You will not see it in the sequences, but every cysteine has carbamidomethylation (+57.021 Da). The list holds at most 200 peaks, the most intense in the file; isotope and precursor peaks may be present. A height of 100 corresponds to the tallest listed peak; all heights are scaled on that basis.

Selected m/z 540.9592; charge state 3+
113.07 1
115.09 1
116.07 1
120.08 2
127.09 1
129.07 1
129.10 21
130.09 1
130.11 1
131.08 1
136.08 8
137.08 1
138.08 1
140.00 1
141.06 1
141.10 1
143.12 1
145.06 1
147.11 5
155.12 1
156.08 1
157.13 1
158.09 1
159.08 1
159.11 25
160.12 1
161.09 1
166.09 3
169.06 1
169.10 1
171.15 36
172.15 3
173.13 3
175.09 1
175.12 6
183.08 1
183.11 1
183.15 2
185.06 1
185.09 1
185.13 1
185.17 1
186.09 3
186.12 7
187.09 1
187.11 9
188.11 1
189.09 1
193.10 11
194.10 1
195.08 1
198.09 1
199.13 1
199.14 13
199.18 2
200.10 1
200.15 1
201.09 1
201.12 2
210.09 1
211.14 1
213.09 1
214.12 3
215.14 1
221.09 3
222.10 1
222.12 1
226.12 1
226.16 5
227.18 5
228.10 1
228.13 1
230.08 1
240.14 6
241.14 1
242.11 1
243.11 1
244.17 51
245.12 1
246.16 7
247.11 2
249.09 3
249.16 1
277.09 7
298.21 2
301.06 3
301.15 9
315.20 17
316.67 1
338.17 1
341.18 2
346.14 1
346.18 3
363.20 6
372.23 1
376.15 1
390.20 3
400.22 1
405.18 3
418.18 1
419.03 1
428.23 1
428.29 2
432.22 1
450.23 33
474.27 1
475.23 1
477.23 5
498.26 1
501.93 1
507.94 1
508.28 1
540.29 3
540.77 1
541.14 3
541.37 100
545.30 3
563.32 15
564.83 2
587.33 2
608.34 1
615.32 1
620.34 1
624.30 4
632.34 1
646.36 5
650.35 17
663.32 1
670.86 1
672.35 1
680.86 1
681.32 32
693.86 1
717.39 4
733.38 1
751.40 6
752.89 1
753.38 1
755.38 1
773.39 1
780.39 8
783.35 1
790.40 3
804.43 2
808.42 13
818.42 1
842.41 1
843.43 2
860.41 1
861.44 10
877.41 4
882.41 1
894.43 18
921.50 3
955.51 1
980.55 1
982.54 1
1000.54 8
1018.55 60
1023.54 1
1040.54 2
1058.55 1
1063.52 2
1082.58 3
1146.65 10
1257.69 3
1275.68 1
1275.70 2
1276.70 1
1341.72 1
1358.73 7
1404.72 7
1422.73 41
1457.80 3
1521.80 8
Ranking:
#1 VVM(ox)EKPLGTSLSTSR 99%
PTMs: oxidation on M3
Formula: C68H121N19O24S
Monoisotopic mass: 1619.8553 Da
Mass error: +0.3 ppm
Share of listed intensity explained: 43%
Identified fragments: 1018.55 [y10], 1422.73 [y13], 171.15 [a2], 450.23 [y4], 650.35 [y6], 563.32 [y5], 808.42 [y8], 199.14 [b2], 1146.65 [y11], 1000.54 [y10-H2O], 1521.80 [y14], 277.09 [internal M(ox)E], 1358.73 [y13-CH4SO], 1404.72 [y13-H2O], 751.40 [y7], 363.20 [y3], 175.12 [y1], 226.16 [internal KP], 249.09 [internal M(ox)E-CO], 405.18 [internal M(ox)EK], 346.18 [b3], 173.13 [internal SL-CO], 1457.80 [y14-CH4SO], 921.50 [y9], 545.30 [y5-H2O], 172.15 [a2 iso1], 1257.69 [y12-H2O], 1275.70 [y12], 247.11 [internal VM(ox)], 201.12 [internal SL], 183.15 [internal PL-CO], 564.83 [y11-H2O²⁺], 1040.54 [b10-H2O], 1341.72 [b13-H2O], 211.14 [internal PL], 245.12 [y2-NH3], 200.15 [b2 iso1], 632.34 [y6-H2O], 189.09 [internal TS], 316.67 [y6-H2O²⁺], 161.09 [internal TS-CO], 1058.55 [b10], 376.15 [internal VM(ox)E], 507.94 [y14³⁺], 158.09 [y1-NH3], 183.11 [internal SL-H2O], 432.22 [y4-H2O], 508.28 [y14³⁺ iso1], 733.38 [y7-H2O], 475.23 [b4], 141.06 [internal GT-H2O], 159.08 [internal GT], 752.89 [y14-NH3²⁺], 1276.70 [y12 iso1], 131.08 [internal GT-CO]

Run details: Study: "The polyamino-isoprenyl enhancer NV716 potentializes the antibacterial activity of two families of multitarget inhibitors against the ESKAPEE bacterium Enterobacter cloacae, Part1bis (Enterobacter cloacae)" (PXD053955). The sample material stems from Enterobacter cloacae. The digestion used trypsin. Which instrument? Q Exactive Plus. Fragment peaks have been charge-reduced to 1+ wherever their charge could be determined.